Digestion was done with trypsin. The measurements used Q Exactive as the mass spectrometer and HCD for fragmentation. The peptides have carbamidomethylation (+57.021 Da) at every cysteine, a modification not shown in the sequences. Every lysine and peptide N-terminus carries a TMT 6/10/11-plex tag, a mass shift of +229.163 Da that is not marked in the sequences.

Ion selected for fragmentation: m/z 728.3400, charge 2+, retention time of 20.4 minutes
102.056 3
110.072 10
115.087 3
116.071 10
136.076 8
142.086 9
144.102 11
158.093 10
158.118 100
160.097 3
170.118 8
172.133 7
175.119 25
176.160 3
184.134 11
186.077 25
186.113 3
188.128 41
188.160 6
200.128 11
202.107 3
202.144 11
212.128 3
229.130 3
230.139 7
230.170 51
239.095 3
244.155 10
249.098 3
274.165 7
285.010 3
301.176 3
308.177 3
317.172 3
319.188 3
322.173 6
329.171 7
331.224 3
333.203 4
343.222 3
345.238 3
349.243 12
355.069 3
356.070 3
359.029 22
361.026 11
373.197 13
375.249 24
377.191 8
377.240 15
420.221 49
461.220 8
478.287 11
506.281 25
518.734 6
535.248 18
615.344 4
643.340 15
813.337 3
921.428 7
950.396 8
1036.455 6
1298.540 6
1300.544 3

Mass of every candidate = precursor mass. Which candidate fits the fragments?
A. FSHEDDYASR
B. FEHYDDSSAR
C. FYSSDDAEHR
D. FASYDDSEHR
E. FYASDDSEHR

FEHYDDSSAR, listed as B. b and y ions that find a matching peak: 2 for A, 12 for B, 2 for C, 2 for D and 2 for E.

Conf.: very high
Annotated peaks: 102.056 imm. E, 110.072 imm. H, 136.076 imm. Y, 158.093 y1-NH3, 175.119 y1, 229.130 y2-NH3, 230.170 whole tag, 349.243 a1, 377.240 b1, 420.221 y4, 461.220 b5(2+), 478.287 a2, 506.281 b2, 518.734 b6(2+), 535.248 y5, 615.344 a3, 643.340 b3, 813.337 y7, 921.428 b5, 950.396 y8, 1036.455 b6